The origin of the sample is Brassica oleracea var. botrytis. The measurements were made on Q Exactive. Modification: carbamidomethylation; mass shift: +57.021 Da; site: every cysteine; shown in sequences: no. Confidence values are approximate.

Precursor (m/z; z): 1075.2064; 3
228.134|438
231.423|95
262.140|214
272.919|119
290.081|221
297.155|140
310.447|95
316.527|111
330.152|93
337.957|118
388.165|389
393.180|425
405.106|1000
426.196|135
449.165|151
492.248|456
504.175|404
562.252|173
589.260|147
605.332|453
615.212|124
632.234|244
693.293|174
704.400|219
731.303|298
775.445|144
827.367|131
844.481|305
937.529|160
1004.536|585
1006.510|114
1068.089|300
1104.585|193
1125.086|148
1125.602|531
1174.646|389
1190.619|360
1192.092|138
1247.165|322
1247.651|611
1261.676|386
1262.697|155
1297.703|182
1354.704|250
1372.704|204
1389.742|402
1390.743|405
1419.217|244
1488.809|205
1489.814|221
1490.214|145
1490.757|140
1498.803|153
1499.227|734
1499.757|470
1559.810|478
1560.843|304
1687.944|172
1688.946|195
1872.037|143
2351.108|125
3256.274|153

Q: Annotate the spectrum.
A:
  262.140 y2 +DK
  393.180 y3 +M
  492.248 y4 +V
  605.332 y5 +I
  704.400 y6 +V
  775.445 y7 +A
  1004.536 y10 +GTA
  1174.646 y12 +GL
  1261.676 y13 +S
  1389.742 y14 +Q
  1488.809 y15 +V
  1687.944 y17 +KA
  844.481 y17(2+)
  1872.037 y19 +AL
  1125.086 y22(2+) +DFD
  1190.619 y23(2+) +M
  1247.165 y24(2+) +L
  228.134 b2 +NI
  388.165 b3 +C
  632.234 b5 +ED
  731.303 b6 +V
  1372.704 y14-NH3
  1490.214 y28-NH3(2+)
  615.212 b5-NH3
  827.367 b7-NH3
  290.081 int. CE
  405.106 int. CED
  449.165 int. DFDA
  504.175 int. CEDV
  1247.651 y24(2+) 13C
  1262.697 y13 13C
  1390.743 y14 13C
  1489.814 y15 13C
  1688.946 y17 13C

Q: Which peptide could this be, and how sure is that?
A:
  NICEDVLMDFDALKAVQSGLGTAAVIVMDK, 99%

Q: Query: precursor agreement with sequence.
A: Compared with the calculated m/z (1075.2064), the error amounts to 0.0 ppm.

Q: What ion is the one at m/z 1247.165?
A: The peak at m/z 1247.165 is y24(2+): the last 24 residues (LMDFDALKAVQSGLGTAAVIVMDK), charge 2+.

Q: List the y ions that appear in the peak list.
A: y2, y3, y4, y5, y6, y7, y10, y12, y13, y14, y15, y17, y19, y22, y23 and y24.

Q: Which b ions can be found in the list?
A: b2, b3, b5 and b6.